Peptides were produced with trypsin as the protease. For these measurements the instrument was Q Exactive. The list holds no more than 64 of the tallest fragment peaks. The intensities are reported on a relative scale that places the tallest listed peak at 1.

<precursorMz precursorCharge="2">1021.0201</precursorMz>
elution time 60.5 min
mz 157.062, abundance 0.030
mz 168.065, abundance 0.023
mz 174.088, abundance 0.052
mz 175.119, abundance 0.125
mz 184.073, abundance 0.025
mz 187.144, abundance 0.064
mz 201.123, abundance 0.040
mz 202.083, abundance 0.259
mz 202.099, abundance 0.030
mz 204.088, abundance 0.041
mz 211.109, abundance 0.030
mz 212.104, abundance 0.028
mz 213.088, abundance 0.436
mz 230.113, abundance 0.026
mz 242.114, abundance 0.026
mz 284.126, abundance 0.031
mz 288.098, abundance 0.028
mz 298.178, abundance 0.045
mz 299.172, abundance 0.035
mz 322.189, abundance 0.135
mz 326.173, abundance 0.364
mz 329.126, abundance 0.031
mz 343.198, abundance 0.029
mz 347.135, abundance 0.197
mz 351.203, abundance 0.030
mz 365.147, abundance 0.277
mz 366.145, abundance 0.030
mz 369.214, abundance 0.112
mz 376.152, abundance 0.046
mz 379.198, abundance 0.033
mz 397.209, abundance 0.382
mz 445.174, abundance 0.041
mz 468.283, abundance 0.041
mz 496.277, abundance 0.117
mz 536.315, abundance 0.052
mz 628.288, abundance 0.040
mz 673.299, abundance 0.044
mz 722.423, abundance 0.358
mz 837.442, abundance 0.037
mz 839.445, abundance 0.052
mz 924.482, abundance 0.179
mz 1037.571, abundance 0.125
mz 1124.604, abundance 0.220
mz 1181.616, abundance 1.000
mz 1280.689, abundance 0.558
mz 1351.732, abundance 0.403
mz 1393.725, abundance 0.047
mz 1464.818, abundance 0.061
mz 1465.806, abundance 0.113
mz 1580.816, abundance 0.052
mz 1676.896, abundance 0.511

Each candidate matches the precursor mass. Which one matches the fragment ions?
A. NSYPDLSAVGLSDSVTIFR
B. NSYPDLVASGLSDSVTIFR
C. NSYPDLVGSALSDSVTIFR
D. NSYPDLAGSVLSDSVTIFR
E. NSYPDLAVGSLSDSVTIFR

E, sequence NSYPDLAVGSLSDSVTIFR. Count the b and y ions that match: 12 for A, 13 for B, 12 for C, 13 for D and 15 for E.

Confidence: 99%
Marked peaks: 174.088 -> a2, 175.119 -> y1, 184.073 -> b2-H2O, 201.123 -> internal SL, 202.083 -> b2, 213.088 -> internal PD, 322.189 -> y2, 326.173 -> internal PDL, 347.135 -> b3-H2O, 365.147 -> b3, 376.152 -> internal YPD, 397.209 -> internal PDLA, 445.174 -> b4-NH3, 496.277 -> internal PDLAV, 536.315 -> y4, 722.423 -> y6, 837.442 -> y7, 924.482 -> y8, 1037.571 -> y9, 1124.604 -> y10, 1181.616 -> y11, 1280.689 -> y12, 1351.732 -> y13, 1464.818 -> y14, 1676.896 -> y16